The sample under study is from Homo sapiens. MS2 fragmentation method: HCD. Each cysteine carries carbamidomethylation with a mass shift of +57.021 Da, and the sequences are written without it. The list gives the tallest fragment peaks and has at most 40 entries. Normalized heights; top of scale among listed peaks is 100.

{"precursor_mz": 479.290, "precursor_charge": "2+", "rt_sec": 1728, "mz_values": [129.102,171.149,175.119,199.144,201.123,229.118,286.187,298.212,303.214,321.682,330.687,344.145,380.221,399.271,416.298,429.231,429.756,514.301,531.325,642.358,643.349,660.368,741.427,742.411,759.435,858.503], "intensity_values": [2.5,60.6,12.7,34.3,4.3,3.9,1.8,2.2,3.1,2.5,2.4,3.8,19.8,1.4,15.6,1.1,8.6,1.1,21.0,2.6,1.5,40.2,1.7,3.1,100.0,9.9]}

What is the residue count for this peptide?
8 residues.

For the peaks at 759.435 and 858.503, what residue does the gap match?
Taking the difference yields 99.068, in agreement with valine (V), residue mass 99.068.

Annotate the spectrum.
171.15: a2
175.12: y1
199.14: b2
201.12: int. VE-CO
229.12: int. VE
286.19: y2-NH3
298.21: b3
303.21: y2
321.68: y5-H2O++
330.69: y5++
344.15: int. VED
380.22: y6++
399.27: y3-NH3
416.30: y3
429.76: y7++
514.30: y4-NH3
531.33: y4
642.36: y5-H2O
660.37: y5
741.43: y6-H2O
742.41: y6-NH3
759.44: y6
858.50: y7

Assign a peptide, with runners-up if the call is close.
VVVEDIKR
Match confidence: secure, 99%
Also possible: none in contention

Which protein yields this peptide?
Transcription elongation factor A N-terminal and central domain-containing protein 2 (TCEANC2, Q96MN5), residues 37 to 44.

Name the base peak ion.
For m/z 759.435, the assignment is y6: the last 6 residues (VEDIKR), charge 1+.

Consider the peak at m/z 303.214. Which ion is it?
m/z 303.214 is due to y2, that is, the last 2 residues (KR), charge 1+.